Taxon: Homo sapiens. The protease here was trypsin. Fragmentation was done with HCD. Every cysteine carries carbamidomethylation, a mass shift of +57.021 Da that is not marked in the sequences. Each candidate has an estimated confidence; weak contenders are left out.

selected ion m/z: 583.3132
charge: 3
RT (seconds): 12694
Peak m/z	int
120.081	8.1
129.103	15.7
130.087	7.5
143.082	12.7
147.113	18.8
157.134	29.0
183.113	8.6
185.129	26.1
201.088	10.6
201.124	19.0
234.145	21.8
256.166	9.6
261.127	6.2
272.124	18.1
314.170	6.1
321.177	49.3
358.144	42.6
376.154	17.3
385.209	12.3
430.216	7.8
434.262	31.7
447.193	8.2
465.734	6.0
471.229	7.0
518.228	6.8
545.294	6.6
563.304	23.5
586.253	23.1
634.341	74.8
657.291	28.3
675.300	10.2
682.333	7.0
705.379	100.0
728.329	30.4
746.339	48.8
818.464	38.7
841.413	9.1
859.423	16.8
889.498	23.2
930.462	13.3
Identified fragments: y1 +K = 147.113; y2 +S = 234.145; y3 +S = 321.177; y4 +I = 434.262; y5 +E = 563.304; y6 +A = 634.341; y7 +A = 705.379; y8 +L = 818.464; y9 +A = 889.498; b3 +EVM(ox) = 376.154; b6 +LDA = 675.300; b7 +A = 746.339; b8 +L = 859.423; b9 +A = 930.462; y1-H2O = 129.103; y1-NH3 = 130.087; y5-H2O = 545.294; b3-H2O = 358.144; b4-H2O = 471.229; b5-H2O = 586.253; b6-H2O = 657.291; b7-H2O = 728.329; b8-H2O = 841.413; a2 = 201.124; int(AA) = 143.082; int(AL-CO) = 157.134; int(AL) = 185.129; int(AE) = 201.088; int(AAL) = 256.166; int(M(ox)L) = 261.127; int(AAE) = 272.124; int(AEI) = 314.170; int(LAAE) = 385.209; int(M(ox)LDA) = 447.193
Ranked matches:
* EVM(ox)LDAALALAAEISSK (firm)
Modifications: oxidation on M3 | Monoisotopic mass: 1746.9074 Da | Explained intensity: 95% | Cleavages seen: 12 of 16 | From protein: Delta(3,5)-Delta(2,4)-dienoyl-CoA isomerase, mitochondrial (ECH1, Q13011) | Location: 251-267 | Measured neutral mass: 1746.918 Da